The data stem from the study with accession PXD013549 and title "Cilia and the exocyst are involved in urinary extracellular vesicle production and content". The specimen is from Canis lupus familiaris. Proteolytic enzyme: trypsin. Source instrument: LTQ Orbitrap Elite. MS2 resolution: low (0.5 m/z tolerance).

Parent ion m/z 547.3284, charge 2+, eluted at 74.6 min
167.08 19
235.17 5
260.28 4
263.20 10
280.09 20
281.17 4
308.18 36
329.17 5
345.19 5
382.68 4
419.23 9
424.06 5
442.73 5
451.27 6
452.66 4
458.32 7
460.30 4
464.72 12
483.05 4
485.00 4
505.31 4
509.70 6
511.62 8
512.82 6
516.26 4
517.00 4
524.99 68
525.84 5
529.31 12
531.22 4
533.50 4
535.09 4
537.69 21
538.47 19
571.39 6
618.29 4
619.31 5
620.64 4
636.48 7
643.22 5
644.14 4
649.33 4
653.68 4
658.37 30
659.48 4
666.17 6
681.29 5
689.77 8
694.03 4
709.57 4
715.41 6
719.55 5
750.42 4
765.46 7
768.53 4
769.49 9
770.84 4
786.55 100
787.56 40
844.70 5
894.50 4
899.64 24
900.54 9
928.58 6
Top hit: H[Carbamidomethyl]LQSIILGR
Probability: 0.45
Other contenders: [Carbamidomethyl]-HLQSIILGR 0.45
From protein: ADP-ribosyl cyclase/cyclic ADP-ribose hydrolase (BST1, A0A8C0SEW5)
Protein positions: 36-44
Species: Canis lupus
Observed mass: 1092.642 Da
Annotated peaks (first sequence): {"345.19": "y3", "458.32": "y4", "571.39": "y5", "658.37": "y6", "786.55": "y7", "899.64": "y8", "308.18": "b2", "636.48": "b5", "768.53": "y7-H2O", "769.49": "y7-NH3", "419.23": "b3-NH3", "505.31": "b4-H2O", "618.29": "b5-H2O", "619.31": "b5-NH3", "167.08": "a1", "280.09": "a2", "659.48": "y6 isotope", "787.56": "y7 isotope", "900.54": "y8 isotope"}